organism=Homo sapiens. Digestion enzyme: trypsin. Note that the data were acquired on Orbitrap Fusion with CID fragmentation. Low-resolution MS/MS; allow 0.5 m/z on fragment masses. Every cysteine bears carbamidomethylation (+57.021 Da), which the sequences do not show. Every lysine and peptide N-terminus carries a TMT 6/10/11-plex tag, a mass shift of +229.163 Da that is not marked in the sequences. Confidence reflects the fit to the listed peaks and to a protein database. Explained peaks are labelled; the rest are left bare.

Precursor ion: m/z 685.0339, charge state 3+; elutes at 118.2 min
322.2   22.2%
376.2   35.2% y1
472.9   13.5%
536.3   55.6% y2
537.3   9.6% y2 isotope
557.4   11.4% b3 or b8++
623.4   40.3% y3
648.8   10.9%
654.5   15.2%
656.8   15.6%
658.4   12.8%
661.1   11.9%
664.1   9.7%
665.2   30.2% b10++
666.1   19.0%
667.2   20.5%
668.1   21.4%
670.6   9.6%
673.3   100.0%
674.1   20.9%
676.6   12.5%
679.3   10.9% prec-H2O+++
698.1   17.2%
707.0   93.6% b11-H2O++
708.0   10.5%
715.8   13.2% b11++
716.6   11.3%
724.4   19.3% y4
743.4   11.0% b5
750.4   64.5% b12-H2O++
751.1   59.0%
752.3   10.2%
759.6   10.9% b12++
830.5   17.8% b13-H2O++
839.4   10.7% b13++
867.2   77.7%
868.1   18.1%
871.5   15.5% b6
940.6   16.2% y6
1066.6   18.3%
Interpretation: DVISVQLEDTTSCK
Match probability: 0.99
Other possibilities: none in contention
Calculated mass: 2052.0815 Da | Intensity explained: 46% | Cleavages seen: 7 of 13 | Source protein: Zinc finger MYM-type protein 1 (ZMYM1, Q5SVZ6) | Residues: 147-160 | Taxon: Homo sapiens | Order not fixed by the main ion series: D1-V5, L7-E8, D9-T10